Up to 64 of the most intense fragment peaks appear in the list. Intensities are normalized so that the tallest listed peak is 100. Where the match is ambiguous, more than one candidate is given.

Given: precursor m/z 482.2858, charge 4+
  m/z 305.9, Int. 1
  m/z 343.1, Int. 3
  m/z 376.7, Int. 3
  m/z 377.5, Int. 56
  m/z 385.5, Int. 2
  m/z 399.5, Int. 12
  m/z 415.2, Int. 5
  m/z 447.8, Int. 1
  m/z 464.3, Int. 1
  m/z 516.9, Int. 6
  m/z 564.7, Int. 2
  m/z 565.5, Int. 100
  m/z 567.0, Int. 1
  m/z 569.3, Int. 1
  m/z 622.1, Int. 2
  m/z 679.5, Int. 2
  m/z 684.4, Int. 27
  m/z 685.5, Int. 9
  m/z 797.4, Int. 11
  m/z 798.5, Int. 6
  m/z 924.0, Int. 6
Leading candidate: (+229.16)-LLLDIPLQT(+79.97)PHK(+229.16) - near certain
Matched intensity: 90%
Cleavages seen: 5 of 11
Neutral mass: 1925.114 Da
Labelled peaks:
ion	m/z
b1	343.1
y7+++	377.5
b5++	399.5
y6++	516.9
y7++	565.5
b3	569.3
b4	684.4
b4 iso1	685.5
b5	797.4
b5 iso1	798.5

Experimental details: Material from Homo sapiens was analysed. Sample details: strain: HEK293T; material: cells; extract: phosphopeptide enrichment (Fe-NTA); fraction: 1. The digestion used trypsin. The mass spectrometer used was Orbitrap Fusion Lumos, with CID as the fragmentation method. Fragment masses are of low resolution, good to about 0.5 m/z.